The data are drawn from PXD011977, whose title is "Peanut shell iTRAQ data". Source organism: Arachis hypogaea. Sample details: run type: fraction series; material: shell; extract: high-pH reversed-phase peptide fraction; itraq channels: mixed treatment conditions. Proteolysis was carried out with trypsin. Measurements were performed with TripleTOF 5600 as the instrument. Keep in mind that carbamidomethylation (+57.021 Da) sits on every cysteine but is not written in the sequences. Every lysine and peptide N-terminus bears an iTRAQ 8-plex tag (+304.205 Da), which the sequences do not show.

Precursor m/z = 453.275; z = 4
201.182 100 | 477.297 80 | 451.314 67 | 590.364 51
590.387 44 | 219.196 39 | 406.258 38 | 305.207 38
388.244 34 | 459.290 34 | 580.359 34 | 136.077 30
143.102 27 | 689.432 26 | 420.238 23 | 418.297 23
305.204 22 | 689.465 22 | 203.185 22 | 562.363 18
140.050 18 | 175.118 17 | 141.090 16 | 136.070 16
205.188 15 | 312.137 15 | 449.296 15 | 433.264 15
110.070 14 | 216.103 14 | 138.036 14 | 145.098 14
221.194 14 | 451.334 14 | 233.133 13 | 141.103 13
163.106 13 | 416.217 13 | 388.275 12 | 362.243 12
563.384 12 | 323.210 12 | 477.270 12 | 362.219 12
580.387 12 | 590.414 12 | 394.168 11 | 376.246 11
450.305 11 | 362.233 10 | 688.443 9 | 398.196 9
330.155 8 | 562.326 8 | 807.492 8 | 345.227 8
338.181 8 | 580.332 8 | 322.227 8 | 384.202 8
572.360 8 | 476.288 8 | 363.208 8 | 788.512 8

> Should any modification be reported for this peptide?
No, there is none to report.

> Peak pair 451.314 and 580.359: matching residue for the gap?
They sit 129.045 apart, and that matches glutamate (E) (residue mass 129.043).

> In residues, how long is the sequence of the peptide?
Residues: 12.

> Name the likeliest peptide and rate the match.
TAIVVGGTNIEK
Certainty: high

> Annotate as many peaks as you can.
406.26 b1, 449.30 a2, 451.31 y1, 459.29 b2-H2O, 477.30 b2, 572.36 b3-H2O, 580.36 y2, 590.39 b3, 788.51 b5, 807.49 y4